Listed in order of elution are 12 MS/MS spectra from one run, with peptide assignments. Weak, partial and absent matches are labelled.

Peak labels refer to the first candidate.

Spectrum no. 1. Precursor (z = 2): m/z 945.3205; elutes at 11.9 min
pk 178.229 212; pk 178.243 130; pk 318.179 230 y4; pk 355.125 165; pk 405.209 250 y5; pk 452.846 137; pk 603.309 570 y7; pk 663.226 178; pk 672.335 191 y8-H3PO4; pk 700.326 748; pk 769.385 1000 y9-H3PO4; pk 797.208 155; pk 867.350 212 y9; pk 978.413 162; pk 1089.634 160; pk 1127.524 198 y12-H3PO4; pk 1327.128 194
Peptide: S(ph)QS(ph)SDTEQPS(ph)PTSGGGK (prob. 35%) or S(ph)QSS(ph)DTEQPS(ph)PTSGGGK (prob. 20%) or SQS(ph)S(ph)DTEQPS(ph)PTSGGGK (prob. 15%) or S(ph)QSSDT(ph)EQPS(ph)PTSGGGK (prob. 5%)
The site of the modification is ambiguous.

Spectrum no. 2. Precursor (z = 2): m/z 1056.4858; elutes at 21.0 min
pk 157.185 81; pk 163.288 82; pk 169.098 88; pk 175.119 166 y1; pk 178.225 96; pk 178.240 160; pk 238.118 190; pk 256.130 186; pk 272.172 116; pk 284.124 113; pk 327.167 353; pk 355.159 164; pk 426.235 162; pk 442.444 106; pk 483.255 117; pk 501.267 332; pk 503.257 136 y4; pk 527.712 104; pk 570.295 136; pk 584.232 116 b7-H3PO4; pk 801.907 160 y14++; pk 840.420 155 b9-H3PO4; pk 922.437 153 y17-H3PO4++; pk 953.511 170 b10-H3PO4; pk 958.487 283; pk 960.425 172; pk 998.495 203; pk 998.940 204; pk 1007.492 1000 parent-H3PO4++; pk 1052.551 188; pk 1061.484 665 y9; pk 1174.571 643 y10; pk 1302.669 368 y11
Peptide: GIS(ph)GN(deam)GDKKITAEQEEAQR (prob. 90%)
Mods: phosphorylation on S3 and deamidation on N5

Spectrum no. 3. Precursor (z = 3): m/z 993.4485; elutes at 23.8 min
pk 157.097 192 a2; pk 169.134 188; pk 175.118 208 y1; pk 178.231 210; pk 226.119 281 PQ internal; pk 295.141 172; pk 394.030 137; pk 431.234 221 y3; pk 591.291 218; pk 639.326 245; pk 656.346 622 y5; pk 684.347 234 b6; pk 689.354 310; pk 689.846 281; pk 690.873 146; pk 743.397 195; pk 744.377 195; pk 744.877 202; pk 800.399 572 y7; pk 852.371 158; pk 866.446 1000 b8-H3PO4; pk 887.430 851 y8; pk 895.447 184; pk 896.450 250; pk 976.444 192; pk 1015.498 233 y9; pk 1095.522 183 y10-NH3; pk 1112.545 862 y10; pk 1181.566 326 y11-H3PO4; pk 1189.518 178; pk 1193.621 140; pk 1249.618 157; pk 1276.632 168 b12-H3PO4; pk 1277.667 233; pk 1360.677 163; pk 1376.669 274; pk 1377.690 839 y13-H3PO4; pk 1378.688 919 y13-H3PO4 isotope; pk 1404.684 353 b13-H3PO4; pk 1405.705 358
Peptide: SPSQQRLS(ph)PQGQQPVS(ph)PQSGSPQQQR at M+1 (prob. 60%) or S(ph)PSQQRLSPQGQQPVS(ph)PQSGSPQQQR at M+1 (prob. 30%)
The site of the modification is ambiguous.

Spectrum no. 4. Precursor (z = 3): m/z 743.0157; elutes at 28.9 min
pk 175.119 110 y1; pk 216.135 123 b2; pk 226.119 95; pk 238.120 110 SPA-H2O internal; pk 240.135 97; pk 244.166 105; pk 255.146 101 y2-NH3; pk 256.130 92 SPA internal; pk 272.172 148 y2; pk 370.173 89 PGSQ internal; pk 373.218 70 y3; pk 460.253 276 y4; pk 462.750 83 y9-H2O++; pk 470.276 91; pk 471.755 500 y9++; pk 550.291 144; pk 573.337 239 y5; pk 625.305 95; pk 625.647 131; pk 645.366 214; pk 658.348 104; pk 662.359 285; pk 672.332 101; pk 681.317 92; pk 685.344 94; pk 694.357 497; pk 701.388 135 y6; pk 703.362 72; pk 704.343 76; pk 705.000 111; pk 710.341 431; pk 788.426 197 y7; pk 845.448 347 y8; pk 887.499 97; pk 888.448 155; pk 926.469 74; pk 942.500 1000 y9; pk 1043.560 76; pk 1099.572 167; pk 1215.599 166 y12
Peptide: SKSPASTS(ph)SVN(deam)GTPGSQLSTPR (prob. 85%)
Mods: phosphorylation on S8 and deamidation on N11

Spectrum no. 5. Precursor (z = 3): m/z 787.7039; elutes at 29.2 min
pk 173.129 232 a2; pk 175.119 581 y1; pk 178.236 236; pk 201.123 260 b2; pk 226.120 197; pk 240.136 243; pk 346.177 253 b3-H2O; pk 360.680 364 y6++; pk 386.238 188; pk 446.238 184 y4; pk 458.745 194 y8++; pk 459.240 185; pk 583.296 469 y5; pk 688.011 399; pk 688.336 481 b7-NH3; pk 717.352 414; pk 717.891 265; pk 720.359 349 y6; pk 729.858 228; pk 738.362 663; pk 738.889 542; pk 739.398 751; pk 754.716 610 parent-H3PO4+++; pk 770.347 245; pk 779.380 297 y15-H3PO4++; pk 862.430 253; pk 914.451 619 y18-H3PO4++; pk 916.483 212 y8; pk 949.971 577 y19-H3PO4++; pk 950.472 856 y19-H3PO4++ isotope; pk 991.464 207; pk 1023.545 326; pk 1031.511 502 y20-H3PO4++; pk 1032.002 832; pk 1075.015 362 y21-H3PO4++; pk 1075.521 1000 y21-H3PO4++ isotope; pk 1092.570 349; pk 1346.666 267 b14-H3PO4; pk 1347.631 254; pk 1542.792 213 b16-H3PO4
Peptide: LSYAGGRPPSYAGS(ph)PVHHAAER at M+1 (prob. 65%) or LSYAGGRPPS(ph)YAGSPVHHAAER at M+1 (prob. 25%)
The site of the modification is ambiguous.

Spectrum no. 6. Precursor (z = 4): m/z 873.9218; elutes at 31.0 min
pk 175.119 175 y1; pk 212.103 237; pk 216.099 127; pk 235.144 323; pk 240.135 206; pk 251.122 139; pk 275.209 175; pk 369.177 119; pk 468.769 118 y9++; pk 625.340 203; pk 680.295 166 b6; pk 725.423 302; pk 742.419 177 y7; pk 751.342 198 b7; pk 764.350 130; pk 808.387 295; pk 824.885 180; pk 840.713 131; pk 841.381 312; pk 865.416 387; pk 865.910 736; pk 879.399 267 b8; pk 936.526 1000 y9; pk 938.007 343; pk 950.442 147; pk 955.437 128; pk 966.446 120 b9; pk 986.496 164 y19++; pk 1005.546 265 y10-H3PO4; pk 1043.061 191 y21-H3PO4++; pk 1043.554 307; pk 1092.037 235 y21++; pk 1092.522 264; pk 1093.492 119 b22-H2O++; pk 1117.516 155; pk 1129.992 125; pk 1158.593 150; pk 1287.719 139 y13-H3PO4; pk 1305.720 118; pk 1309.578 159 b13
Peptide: EHANIDAQSGSQAPNPSTTISPGKS(ph)PPPAKEAAR at M+1 (prob. 50%) or EHANIDAQSGSQAPNPSTTIS(ph)PGKSPPPAKEAAR at M+1 (prob. 25%) or EHANIDAQSGSQAPNPS(ph)TTISPGKSPPPAKEAAR at M+1 (prob. 5%) or EHANIDAQSGSQAPNPSTT(ph)ISPGKSPPPAKEAAR at M+1 (prob. 5%)
The site of the modification is ambiguous.

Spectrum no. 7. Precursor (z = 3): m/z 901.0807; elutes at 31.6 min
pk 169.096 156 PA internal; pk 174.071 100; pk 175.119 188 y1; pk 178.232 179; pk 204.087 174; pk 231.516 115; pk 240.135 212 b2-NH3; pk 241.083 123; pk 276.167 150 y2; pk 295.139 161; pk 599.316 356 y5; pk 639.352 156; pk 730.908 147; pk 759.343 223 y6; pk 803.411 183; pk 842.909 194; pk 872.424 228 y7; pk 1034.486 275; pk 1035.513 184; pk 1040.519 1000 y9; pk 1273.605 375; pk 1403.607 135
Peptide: QKSSPVNNHSS(ph)PSQTPALC(cam)PPETR at M+2 (prob. 25%) or QKSS(ph)PVNNHSSPSQTPALC(cam)PPETR at M+2 (prob. 25%) or QKSSPVNNHSSPSQT(ph)PALC(cam)PPETR at M+2 (prob. 20%) or QKSSPVNNHSSPS(ph)QTPALC(cam)PPETR at M+2 (prob. 5%)
The site of the modification is ambiguous.

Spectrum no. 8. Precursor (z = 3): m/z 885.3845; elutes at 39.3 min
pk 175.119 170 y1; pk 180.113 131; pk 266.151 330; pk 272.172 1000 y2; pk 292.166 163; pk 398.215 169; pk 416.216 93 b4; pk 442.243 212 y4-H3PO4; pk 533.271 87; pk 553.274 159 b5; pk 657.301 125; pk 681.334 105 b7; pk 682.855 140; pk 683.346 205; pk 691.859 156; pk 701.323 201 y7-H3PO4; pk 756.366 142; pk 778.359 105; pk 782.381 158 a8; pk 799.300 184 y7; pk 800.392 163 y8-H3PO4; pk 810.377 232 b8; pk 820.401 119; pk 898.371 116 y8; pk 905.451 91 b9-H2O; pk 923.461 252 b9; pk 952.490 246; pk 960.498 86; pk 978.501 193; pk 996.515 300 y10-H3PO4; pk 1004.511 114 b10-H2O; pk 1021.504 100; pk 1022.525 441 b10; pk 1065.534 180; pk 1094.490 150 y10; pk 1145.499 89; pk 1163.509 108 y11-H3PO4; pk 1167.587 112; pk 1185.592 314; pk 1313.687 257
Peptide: AKTDHGAEIVY(ph)KS(ph)PVVSGDTS(ph)PR (prob. 90%)
Mods: phosphorylation on Y11, phosphorylation on S13 and phosphorylation on S21

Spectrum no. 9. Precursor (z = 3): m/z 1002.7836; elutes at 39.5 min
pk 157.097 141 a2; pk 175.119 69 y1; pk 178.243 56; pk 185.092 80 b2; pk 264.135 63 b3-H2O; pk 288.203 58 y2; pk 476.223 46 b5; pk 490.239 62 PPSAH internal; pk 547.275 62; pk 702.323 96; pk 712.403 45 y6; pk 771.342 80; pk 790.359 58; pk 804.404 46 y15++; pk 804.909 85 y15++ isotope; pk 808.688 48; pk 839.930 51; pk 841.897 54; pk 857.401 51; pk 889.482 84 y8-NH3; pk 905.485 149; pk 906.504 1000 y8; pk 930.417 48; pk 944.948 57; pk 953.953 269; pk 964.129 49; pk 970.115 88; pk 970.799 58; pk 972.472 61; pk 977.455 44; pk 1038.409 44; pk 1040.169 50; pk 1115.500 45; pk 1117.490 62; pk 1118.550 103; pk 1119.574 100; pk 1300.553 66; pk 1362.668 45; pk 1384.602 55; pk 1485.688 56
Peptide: SPPGHGAADSC(cam)PPS(ph)PPSAHPDPPPPTELR at M+1 (prob. 70%) or SPPGHGAADS(ph)C(cam)PPSPPSAHPDPPPPTELR at M+1 (prob. 15%)
The site of the modification is ambiguous.

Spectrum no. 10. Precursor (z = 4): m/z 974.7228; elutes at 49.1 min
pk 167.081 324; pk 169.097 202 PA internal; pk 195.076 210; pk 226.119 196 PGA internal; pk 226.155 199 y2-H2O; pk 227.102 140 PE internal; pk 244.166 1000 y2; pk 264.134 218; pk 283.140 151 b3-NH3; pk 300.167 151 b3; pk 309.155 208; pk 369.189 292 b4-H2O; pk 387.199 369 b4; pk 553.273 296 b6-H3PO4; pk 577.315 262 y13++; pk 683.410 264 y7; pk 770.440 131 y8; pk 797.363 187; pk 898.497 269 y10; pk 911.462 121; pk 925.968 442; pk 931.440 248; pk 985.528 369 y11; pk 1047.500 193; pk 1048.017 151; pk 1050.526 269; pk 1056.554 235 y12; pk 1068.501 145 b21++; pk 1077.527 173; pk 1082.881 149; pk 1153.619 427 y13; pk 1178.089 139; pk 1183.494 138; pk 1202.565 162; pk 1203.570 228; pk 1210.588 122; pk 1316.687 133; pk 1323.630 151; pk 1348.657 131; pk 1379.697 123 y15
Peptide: GNKSPS(ph)PPPDGSPAATPEIRVNHEPEPASGASPGATIPK at M+1 (prob. 40%) or GNKSPSPPPDGS(ph)PAATPEIRVNHEPEPASGASPGATIPK at M+1 (prob. 25%) or GNKSPSPPPDGSPAAT(ph)PEIRVNHEPEPASGASPGATIPK at M+1 (prob. 10%) or GNKSPSPPPDGSPAAT(ph)PEIRVN(deam)HEPEPASGASPGATIPK (prob. 10%)

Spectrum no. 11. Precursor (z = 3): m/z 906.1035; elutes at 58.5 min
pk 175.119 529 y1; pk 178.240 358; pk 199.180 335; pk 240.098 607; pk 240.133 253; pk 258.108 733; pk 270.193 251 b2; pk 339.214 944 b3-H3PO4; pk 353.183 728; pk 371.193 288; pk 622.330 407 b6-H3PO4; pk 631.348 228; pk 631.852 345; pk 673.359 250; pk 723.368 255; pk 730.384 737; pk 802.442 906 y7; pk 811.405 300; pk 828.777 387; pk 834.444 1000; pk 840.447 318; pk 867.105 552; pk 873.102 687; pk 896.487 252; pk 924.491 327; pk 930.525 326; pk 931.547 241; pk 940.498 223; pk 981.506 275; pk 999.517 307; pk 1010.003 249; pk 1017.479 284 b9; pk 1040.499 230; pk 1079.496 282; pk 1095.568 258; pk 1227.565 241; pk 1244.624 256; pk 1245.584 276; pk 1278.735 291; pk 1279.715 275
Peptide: RIS(ph)PADTPVSESSS(ph)PLKSEVLAQR at M+2 (prob. 30%) or RIS(ph)PADTPVSES(ph)SSPLKSEVLAQR at M+2 (prob. 15%) or RIS(ph)PADTPVSESS(ph)SPLKSEVLAQR at M+2 (prob. 10%) or RIS(ph)PADTPVS(ph)ESSSPLKSEVLAQR at M+2 (prob. 10%)
The site of the modification is ambiguous.

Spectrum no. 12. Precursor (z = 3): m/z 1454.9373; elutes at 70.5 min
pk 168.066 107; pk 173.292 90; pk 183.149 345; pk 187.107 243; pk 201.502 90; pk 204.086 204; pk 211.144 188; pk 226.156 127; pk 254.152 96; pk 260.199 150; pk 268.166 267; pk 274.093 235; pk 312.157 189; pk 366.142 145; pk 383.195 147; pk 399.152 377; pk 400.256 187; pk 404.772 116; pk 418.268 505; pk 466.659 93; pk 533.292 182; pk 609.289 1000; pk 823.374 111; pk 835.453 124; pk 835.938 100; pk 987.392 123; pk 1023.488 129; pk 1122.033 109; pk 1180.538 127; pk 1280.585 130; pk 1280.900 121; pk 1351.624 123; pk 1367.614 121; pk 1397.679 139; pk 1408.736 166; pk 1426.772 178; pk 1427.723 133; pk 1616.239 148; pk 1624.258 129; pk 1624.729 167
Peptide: unknown

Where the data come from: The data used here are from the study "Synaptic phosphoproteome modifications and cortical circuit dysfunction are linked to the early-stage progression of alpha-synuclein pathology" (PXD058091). Organism(s): Mus musculus. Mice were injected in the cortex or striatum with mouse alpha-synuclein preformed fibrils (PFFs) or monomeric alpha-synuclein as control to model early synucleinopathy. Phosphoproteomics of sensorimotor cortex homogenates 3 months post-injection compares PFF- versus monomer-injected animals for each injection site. Conditions of this sample: strain: C57; material: sensorimotor cortex homogenate; treatment: monomeric alpha-synuclein (control); time: 3 months post-injection; extract: phosphopeptide enrichment (PolyMAC). Digest: trypsin. Peptides were fragmented with HCD and the spectra were recorded on Orbitrap Fusion Lumos.